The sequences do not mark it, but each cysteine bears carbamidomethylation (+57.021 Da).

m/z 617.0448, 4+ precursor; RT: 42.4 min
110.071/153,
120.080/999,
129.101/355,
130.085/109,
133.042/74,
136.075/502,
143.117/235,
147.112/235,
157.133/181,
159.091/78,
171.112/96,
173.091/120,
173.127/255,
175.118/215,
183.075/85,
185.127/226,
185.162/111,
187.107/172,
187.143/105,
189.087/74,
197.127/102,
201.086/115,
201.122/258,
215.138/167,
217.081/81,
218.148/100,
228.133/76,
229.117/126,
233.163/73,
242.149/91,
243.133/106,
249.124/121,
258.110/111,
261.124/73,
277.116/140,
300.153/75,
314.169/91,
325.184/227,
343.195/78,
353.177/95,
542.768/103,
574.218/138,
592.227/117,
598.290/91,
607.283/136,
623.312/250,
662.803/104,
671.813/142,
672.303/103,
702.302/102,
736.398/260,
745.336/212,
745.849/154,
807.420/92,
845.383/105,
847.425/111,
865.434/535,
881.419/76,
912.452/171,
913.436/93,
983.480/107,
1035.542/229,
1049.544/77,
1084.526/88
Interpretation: EGYNQIASIFEETAGNEKEHAK
Confidence: 90%
Other contenders: none found
Mods: none
Calculated monoisotopic mass: 2464.1506 Da
Precursor mass error: -0.2 ppm
Explained intensity: 41%
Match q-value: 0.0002
Observed mass: 2464.150 Da
Order not fixed by the main ion series: E1-Q5, I6-I9, G15-H20
Annotated peaks:
imm. H 110.071
imm. F 120.080
y1-H2O 129.101
y1-NH3 130.085
imm. Y 136.075
y1 147.112
y2-NH3 201.122
y2 218.148
y10^2 542.768
b5-H2O 574.218
b5 592.227
y11-H2O^2 598.290
y11^2 607.283
y12-H2O^2 662.803
y12^2 671.813
y13^2 745.336
b8-H2O 845.383
y8 912.452
y9 983.480
y10 1084.526

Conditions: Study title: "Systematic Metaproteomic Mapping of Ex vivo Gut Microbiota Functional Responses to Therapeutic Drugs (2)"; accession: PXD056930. The sample: organism: human gut metagenome; material: feces (ex vivo cultured gut microbiota). Proteolysis was carried out with trypsin. These are HCD spectra acquired on Orbitrap Exploris 480.